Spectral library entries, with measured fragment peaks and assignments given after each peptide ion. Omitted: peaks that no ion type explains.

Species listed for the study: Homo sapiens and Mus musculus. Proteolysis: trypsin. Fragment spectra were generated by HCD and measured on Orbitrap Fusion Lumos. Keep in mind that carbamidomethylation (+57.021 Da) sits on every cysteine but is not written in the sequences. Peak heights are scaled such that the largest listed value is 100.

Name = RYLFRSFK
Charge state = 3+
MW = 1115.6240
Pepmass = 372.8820
(147.11) 100 = y1
(368.72) 98 = b5^2+
(412.23) 77 = b6^2+
(320.17) 50 = b2
(485.77) 43 = b7^2+
(433.26) 41 = b3
(580.32) 20 = b4
(405.26) 20 = a3
(667.36) 18 = y5-NH3
(292.18) 17 = a2
(520.29) 16 = y4-NH3
Confidence in the match: very high, 99%

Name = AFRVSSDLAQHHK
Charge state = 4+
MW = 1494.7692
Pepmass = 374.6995
(620.33) 100 = y5
(284.17) 80 = y2
(147.11) 77 = y1
(266.16) 59 = y2-H2O
(421.23) 52 = y3
(367.21) 47 = y6^2+
(763.37) 42 = b7
(191.12) 42 = a2
(549.29) 34 = y4
(532.26) 28 = y4-NH3
(531.28) 28 = y4-H2O
(475.59) 24 = y12^3+
(474.22) 23 = int(AQHH)
(310.67) 22 = y5^2+
(876.46) 21 = b8
(337.16) 21 = int(AQH)
(733.41) 19 = y6
Confidence in the match: very high, 99%